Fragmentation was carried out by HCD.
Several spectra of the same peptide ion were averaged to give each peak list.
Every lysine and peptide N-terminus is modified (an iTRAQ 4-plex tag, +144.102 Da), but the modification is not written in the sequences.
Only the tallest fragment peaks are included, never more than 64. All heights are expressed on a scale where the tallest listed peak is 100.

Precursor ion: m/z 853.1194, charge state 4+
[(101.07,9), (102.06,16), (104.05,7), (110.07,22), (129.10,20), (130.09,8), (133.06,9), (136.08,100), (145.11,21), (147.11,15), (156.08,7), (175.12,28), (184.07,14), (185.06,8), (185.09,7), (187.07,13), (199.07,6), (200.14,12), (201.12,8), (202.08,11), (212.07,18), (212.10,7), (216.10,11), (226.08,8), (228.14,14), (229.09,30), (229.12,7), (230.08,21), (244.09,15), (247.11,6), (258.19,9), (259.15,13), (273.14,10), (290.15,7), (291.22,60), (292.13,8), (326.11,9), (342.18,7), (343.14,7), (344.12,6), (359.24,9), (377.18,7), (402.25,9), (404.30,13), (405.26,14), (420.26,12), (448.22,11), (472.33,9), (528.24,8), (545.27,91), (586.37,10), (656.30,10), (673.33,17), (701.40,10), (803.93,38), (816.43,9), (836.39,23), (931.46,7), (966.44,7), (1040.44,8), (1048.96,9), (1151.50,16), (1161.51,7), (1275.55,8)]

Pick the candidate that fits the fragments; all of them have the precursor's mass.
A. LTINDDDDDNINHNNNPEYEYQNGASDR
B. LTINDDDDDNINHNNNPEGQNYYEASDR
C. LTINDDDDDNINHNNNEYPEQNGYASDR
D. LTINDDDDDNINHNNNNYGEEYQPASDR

Answer: D (LTINDDDDDNINHNNNNYGEEYQPASDR).

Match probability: 0.99
Annotated peaks: imm(Q) (101.07), imm(E) (102.06), imm(H) (110.07), imm(Y) (136.08), tag ion (145.11), y1 (175.12), internal GE (187.07), internal IN-28 (200.14), internal ND-28 (202.08), y4-17^2 (216.10), internal IN (228.14), internal NN (229.09), internal ND (230.08), b1 (258.19), y5^2 (273.14), y2 (290.15), internal YQ (292.13), internal NIN (342.18), internal NNN (343.14), b2 (359.24), y3 (377.18), y4 (448.22), b3 (472.33), y5-17 (528.24), y5 (545.27), b4 (586.37), y6-17 (656.30), y6 (673.33), b5 (701.40), b6 (816.43), y7 (836.39), b7 (931.46), y10 (1151.50), b9 (1161.51), b10 (1275.55)